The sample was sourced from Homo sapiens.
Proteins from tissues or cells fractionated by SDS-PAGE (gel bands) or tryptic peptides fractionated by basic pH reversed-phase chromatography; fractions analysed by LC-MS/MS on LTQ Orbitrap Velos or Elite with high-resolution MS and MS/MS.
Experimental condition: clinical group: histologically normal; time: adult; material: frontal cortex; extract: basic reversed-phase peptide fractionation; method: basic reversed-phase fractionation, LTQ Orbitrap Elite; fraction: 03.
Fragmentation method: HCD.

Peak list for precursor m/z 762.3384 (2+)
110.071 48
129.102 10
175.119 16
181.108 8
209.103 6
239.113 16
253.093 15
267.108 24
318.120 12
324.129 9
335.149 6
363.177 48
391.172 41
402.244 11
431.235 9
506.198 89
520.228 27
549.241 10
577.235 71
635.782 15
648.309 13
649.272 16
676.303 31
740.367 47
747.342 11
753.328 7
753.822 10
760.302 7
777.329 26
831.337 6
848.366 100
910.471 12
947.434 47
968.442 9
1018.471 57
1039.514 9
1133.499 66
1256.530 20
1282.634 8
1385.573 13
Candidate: (pyro)-QAAHDAVAQEGQC(cam)R [99%]
Modified residues: cyclisation to pyroglutamate on the N-terminus and carbamidomethylation on C13
Elemental formula: C60H94N22O23S
Precursor mass error: +2.6 ppm
Cleavages seen: 10 of 13
Protein: Ubiquitin carboxyl-terminal hydrolase isozyme L1 (UCHL1, P09936)
Organism: Homo sapiens
Precursor neutral mass: 1522.662 Da
Order not shown by the fragments: Q1-A3, G11-Q12
Marked peaks:
imm. H 110.071
y1 175.119
internal AH-CO 181.108
internal AH 209.103
internal HD 253.093
y2-NH3 318.120
internal AHD 324.129
y2 335.149
a4 363.177
b4 391.172
b5 506.198
y4 520.228
a6 549.241
b6 577.235
y11^2 635.782
a7 648.309
y5 649.272
b7 676.303
b8 747.342
prec-H2O^2 753.328
prec-NH3^2 753.822
y6-NH3 760.302
y6 777.329
y7-NH3 831.337
y7 848.366
y8 947.434
y9 1018.471
y10 1133.499